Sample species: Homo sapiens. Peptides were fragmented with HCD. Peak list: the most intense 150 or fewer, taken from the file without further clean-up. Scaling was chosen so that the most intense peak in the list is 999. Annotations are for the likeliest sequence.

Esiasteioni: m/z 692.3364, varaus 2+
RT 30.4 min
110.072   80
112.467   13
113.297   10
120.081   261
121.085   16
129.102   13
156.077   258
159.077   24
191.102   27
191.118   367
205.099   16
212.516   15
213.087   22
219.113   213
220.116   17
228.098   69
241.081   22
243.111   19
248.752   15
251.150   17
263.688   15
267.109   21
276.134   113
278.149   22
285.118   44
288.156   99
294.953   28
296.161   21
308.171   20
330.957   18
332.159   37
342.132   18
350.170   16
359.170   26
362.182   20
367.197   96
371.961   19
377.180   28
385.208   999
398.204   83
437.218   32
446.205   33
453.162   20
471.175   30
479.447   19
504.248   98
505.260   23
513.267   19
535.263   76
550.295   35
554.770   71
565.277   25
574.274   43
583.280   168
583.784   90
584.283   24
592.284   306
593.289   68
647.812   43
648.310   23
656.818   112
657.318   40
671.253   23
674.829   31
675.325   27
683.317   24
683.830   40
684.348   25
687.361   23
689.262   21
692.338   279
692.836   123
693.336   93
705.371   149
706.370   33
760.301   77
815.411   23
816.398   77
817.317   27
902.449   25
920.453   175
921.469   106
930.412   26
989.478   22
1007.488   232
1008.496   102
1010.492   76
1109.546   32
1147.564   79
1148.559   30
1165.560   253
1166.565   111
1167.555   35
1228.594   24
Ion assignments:
mz,ion
110.072,immonium H
120.081,immonium F
121.085,immonium F M+1
156.077,y1
159.077,internal GT
191.118,a2
205.099,internal FG
219.113,b2
220.116,b2 M+1
251.150,internal HL
267.109,y2-H2O
276.134,b3
285.118,y2
308.171,internal LGH
359.170,b4-H2O
377.180,b4
398.204,y3
446.205,b5-H2O
504.248,y9++
535.263,y4
554.770,y10++
574.274,y5-H2O
583.280,y11++
583.784,y11++ M+1
584.283,y11++ M+2
592.284,y5
593.289,y5 M+1
647.812,y12-H2O++
648.310,y12-H2O++ M+1
656.818,y12++
657.318,y12++ M+1
683.830,precursor-NH3++
687.361,y6-H2O
692.338,precursor++
692.836,precursor++ M+1
693.336,precursor++ M+2
705.371,y6
706.370,y6 M+1
815.411,y7-H2O
816.398,y7-NH3
902.449,y8-H2O
920.453,y8
989.478,y9-H2O
1007.488,y9
1008.496,y9 M+1
1165.560,y11
1166.565,y11 M+1
1228.594,b12
Assignment: AFGTSSQLGHLEH (firm, 99%)
Chemical formula: C60H90N18O20 | Error: +0.3 ppm | Bond coverage: 11 of 12 | From protein: Zinc finger protein 19 (ZNF19, P17023) | Position in protein: 421-433 | Order taken from the database: S6-Q7